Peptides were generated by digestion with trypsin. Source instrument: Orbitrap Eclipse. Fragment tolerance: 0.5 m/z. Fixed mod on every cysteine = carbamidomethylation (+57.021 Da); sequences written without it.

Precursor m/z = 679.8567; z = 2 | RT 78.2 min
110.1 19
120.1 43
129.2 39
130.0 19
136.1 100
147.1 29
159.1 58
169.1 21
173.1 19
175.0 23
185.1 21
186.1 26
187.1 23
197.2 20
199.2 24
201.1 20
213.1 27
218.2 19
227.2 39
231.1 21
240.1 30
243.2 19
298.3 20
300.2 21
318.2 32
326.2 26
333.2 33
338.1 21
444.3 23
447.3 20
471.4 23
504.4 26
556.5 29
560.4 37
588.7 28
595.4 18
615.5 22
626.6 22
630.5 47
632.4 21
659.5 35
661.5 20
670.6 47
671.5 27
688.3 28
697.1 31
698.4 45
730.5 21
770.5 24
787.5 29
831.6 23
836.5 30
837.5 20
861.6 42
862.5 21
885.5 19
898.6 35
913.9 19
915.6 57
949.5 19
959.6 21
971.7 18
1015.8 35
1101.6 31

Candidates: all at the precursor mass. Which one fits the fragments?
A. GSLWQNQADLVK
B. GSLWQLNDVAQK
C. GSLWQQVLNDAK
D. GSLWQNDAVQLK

Answer: C
Matching b and y ions: 6 for A, 8 for B, 10 for C and 6 for D.

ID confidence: 99%
Peak identities:
  147.1 y1
  218.2 y2
  333.2 y3
  447.3 y4
  560.4 y5
  659.5 y6
  787.5 y7
  915.6 y8
  1101.6 y9
  444.3 b4
  129.2 y1-H2O
  770.5 y7-NH3
  240.1 b3-H2O
  670.6 p-H2O++
  159.1 imm(W)